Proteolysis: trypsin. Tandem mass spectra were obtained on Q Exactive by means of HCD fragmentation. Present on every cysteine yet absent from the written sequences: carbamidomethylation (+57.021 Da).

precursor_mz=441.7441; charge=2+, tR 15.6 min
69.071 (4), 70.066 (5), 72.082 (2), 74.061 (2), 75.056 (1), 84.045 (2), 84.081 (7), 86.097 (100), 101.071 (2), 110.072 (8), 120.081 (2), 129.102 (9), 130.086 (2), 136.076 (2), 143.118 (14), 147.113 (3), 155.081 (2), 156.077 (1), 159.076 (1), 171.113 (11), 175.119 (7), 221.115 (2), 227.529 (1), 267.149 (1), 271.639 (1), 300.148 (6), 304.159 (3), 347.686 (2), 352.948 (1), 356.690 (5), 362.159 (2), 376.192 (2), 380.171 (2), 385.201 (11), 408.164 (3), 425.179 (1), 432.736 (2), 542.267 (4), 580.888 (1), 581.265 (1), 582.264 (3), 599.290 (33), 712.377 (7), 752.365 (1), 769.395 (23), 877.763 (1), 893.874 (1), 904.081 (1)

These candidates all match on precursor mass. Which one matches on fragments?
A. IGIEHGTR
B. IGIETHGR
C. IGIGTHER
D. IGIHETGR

C

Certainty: secure
Marked peaks: 74.061 T immonium; 84.045 E-H2O immonium; 86.097 L/I immonium; 110.072 H immonium; 143.118 a2; 159.076 int. GT; 171.113 b2; 175.119 y1; 271.639 y4^2; 300.148 y5^2; 304.159 y2; 347.686 y6-H2O^2; 356.690 y6^2; 376.192 y7-H2O^2; 385.201 y7^2; 425.179 int. GTHE; 432.736 p-H2O^2; 542.267 y4; 582.264 y5-NH3; 599.290 y5; 712.377 y6; 752.365 y7-NH3; 769.395 y7